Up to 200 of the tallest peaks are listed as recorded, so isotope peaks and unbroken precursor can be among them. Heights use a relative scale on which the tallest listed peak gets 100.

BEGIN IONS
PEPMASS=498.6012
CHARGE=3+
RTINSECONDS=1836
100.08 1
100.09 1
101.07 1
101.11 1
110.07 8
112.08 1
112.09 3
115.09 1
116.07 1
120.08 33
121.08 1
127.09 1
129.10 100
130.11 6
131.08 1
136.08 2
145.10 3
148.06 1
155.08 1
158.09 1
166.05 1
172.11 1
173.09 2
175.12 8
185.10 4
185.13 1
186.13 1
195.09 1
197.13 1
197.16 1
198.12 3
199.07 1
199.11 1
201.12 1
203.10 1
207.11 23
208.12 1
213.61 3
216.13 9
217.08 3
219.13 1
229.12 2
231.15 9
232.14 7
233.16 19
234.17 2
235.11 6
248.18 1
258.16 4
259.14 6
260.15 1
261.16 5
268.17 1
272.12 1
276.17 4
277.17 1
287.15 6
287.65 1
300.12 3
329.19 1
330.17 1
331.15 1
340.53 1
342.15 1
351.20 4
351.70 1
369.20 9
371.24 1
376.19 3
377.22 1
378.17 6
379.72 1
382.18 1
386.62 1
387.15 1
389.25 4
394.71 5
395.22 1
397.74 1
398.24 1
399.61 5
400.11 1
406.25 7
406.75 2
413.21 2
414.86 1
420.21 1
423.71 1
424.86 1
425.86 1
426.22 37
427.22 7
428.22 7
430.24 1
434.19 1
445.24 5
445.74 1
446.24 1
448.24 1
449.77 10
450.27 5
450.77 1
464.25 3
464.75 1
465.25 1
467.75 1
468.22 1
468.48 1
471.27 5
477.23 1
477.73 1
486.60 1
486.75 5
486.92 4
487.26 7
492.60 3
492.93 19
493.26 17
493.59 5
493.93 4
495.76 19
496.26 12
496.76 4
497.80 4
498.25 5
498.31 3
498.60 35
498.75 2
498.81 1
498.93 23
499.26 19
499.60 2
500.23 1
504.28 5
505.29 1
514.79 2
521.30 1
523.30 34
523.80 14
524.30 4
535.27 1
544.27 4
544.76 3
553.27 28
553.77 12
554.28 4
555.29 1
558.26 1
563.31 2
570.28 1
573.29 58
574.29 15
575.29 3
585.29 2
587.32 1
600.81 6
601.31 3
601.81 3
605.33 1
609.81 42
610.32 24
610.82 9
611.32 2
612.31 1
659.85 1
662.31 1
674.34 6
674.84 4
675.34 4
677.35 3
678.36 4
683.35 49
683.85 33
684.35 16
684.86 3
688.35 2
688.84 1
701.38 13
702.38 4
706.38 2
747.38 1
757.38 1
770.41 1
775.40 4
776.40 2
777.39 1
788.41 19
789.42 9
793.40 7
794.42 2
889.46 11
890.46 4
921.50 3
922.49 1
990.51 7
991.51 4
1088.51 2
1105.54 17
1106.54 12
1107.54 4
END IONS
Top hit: KFIDTTSKFGHGR [99%]
PTMs: none
Formula: C67H104N20O19
Calculated mass: 1492.7787 Da
Backbone bonds with an ion: 12 of 12
Precursor neutral mass: 1492.782 Da
Order not fixed by the main ion series: none
Interpreted peaks:
y1	175.12
y2	232.14
y3	369.20
y3^2+	185.10
y4	426.22
y4^2+	213.61
y5	573.29
y5^2+	287.15
y6	701.38
y6^2+	351.20
y7	788.41
y7^2+	394.71
y8	889.46
y8^2+	445.24
y9	990.51
y9^2+	495.76
y10	1105.54
y10^2+	553.27
y11^2+	609.81
y12^2+	683.35
b2	276.17
b3	389.25
b4	504.28
b5	605.33
b6	706.38
b7	793.40
b8	921.50
y1-NH3	158.09
y7-H2O	770.41
y9-H2O^2+	486.75
y10-NH3	1088.51
y10-H2O^2+	544.27
y11-H2O^2+	600.81
y12-H2O^2+	674.34
b2-H2O	258.16
b2-NH3	259.14
b3-H2O	371.24
b3-H2O^2+	186.13
b4-NH3	487.26
b5-H2O	587.32
b7-H2O	775.40
a1	101.11
a2	248.18
prec-H2O^3+	492.60
prec-NH3^3+	492.93
prec^3+	498.60
internal GH	195.09
internal SK-H2O	198.12
internal DT-H2O	199.07
internal ID-CO	201.12
internal TT	203.10
internal SK	216.13
internal DT	217.08
internal ID	229.12
internal FI-CO	233.16
internal FI	261.16
internal IDT	330.17
internal FGH	342.15
internal FID	376.19
internal TSKF	464.25
internal FIDT	477.23
immonium H	110.07
immonium R-NH3	112.09
immonium F	120.08
immonium F isotope	121.08
internal FI-CO isotope	234.17
b2-NH3 isotope	260.15
b2 isotope	277.17
y5^2+ isotope	287.65
y6^2+ isotope	351.70
y7^2+ isotope	395.22
y4 isotope	427.22
y8^2+ isotope	445.74
internal TSKF isotope	465.25
prec-NH3^3+ isotope	493.26
y9^2+ isotope	496.26
y9^2+ 2nd isotope	496.76
prec^3+ isotope	498.93
b4 isotope	505.29
y10^2+ isotope	553.77
y10^2+ 2nd isotope	554.28
y5 isotope	574.29
y5 2nd isotope	575.29
y11-H2O^2+ isotope	601.31
y11-H2O^2+ 2nd isotope	601.81
y11^2+ isotope	610.32
y11^2+ 2nd isotope	610.82
y11^2+ 3rd isotope	611.32
y12-H2O^2+ isotope	674.84
y12-H2O^2+ 2nd isotope	675.34
y12^2+ isotope	683.85
y12^2+ 2nd isotope	684.35
y12^2+ 3rd isotope	684.86
y6 isotope	702.38
b7-H2O isotope	776.40
y7 isotope	789.42
y8 isotope	890.46
y9 isotope	991.51
y10 isotope	1106.54
y10 2nd isotope	1107.54

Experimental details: The sample was sourced from Homo sapiens. Sample details: strain: HCC1143; material: cells; extract: HLA class I bound peptides (immunoprecipitation); method: Q Exactive. Ion dissociation was performed by HCD.